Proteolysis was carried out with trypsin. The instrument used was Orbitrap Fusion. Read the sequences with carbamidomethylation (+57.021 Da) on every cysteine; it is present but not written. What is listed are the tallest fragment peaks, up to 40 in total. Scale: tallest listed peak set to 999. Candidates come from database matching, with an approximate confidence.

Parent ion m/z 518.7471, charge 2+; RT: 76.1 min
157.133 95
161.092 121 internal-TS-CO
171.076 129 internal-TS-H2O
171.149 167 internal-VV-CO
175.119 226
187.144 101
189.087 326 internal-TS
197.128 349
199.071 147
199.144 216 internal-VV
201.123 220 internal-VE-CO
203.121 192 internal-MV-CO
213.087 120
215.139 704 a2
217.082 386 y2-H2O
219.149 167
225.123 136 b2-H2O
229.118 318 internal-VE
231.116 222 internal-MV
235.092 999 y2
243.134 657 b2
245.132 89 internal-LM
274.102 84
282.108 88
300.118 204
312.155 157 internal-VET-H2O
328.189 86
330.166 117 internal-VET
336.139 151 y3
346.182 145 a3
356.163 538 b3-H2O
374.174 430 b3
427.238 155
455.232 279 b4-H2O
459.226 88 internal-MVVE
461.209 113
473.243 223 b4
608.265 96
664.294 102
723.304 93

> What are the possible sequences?
  ELMVVETSE (prob. 0.99)